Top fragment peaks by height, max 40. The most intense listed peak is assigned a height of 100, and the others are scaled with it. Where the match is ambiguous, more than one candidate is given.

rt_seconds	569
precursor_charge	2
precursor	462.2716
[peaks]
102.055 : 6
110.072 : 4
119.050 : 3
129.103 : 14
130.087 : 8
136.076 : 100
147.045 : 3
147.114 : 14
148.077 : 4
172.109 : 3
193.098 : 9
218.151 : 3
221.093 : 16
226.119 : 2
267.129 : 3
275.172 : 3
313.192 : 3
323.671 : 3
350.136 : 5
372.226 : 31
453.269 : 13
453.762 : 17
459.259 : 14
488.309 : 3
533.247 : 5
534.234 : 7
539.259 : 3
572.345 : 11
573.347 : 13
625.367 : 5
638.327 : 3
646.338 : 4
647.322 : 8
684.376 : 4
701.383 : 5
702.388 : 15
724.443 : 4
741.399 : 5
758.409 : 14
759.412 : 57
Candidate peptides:
- QAVHDLIK, very high, 99%
Mods: none
Molecular formula: C41H70N12O12
Theoretical neutral mass: 922.5236 Da
Bond coverage: 4 of 7
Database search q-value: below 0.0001
Source protein: UPF0122 protein DEACI_0874 (DEACI_0874, A0A8S0Y013)
Species: Acididesulfobacillus acetoxydans
Neutral mass: 922.529 Da
Residues whose order the peaks leave open: Q1-A2, D5-I7
Fragment annotation: b7-H2O = 759.412, prec-NH3^2 = 453.762, y1-H2O = 129.103, y1 = 147.114, prec-H2O^2 = 453.269, y1-NH3 = 130.087, b6-NH3 = 647.322, b5-NH3 = 534.234, b5-H2O = 533.247, y5 = 625.367, b6-H2O = 646.338, immonium H = 110.072, y6 = 724.443, y5^2 = 313.192, b6-H2O^2 = 323.671, a2 = 172.109, y4 = 488.309, b5-H2O^2 = 267.129
Another precursor seems to contribute: YGELSPGAK/2 at m/z 461.24, with y2 = 218.151, b2 = 221.093, y3 = 275.172, b3 = 350.136, y4 = 372.226, y5 = 459.259, y6 = 572.345, y7 = 701.383, y8 = 758.409

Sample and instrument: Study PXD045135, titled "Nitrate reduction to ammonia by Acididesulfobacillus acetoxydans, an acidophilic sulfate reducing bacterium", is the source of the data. Species: Acididesulfobacillus acetoxydans. Sample conditions: strain: DSM 29876; material: cells; medium: anoxic basal medium with glycerol and yeast extract; time: mid-exponential phase; treatment: nitrate as electron acceptor (20 mM nitrate). The peptides result from digestion with trypsin. Instrument: Orbitrap Exploris 480; fragmentation: HCD.